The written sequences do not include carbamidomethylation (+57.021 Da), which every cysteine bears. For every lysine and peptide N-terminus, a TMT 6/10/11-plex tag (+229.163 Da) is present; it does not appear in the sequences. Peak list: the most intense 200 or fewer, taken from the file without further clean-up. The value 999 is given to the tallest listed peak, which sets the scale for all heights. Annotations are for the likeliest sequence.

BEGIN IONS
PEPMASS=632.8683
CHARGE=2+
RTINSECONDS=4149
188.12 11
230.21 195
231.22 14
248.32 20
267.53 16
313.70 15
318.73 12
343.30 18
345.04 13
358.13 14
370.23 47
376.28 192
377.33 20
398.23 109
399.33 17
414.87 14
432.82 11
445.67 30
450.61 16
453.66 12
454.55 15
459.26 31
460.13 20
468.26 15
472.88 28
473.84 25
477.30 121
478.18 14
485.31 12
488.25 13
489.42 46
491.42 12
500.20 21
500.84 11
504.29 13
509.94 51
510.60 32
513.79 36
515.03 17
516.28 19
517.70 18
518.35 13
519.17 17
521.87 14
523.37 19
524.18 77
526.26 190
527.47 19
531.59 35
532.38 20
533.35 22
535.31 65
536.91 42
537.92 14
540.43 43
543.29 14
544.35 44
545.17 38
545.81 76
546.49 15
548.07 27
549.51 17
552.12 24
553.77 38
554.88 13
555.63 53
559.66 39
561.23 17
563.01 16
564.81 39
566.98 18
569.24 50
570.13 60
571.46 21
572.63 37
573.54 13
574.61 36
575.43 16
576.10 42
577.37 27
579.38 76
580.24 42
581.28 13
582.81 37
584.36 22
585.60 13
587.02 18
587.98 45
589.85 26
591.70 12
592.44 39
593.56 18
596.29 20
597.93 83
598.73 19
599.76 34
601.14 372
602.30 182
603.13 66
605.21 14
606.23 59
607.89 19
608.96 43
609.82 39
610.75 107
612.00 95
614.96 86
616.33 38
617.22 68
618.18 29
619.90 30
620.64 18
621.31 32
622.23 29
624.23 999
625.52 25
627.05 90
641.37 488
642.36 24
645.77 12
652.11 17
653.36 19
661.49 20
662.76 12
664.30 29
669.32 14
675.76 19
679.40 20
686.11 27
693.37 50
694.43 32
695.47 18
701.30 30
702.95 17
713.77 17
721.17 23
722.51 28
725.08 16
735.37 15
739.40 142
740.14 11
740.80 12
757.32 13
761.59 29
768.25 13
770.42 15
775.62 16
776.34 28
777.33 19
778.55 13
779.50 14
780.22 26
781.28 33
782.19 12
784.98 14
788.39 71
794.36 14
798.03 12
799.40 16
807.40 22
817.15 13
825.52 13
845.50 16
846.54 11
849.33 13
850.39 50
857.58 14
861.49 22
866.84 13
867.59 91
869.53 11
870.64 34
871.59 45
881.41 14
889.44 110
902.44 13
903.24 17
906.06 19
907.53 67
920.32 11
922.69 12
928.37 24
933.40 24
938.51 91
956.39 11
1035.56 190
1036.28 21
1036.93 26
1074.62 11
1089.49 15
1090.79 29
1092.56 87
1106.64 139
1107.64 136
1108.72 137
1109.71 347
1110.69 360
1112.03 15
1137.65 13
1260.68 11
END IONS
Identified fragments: 376.28 [y1], 477.30 [y2], 739.40 [y4], 867.59 [y5], 938.51 [y6], 398.23 [b2], 526.26 [b3], 641.37 [b4], 788.39 [b5], 889.44 [b6], 459.26 [y2-H2O], 850.39 [y5-NH3], 861.49 [a6], 377.33 [y1 13C], 399.33 [b2 13C], 478.18 [y2 13C], 642.36 [b4 13C]
Assignment: PAQDFTK
P(correct): 99%
Lower-ranked matches: none in contention
Calculated monoisotopic mass: 1263.7229 Da; Explained intensity: 19%; Bond coverage: 6 of 6; Species: Paratrimastix pyriformis; Measured neutral mass: 1263.722 Da

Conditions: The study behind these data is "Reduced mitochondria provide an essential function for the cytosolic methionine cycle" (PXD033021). The sample originates from Paratrimastix pyriformis. Experimental condition: material: cells; tmt channels: differential centrifugation subcellular fractions (LOPIT). For digestion, trypsin was used. Fragmentation by CID; spectra measured on Orbitrap Fusion. Expect fragment mass errors of up to 0.5 m/z.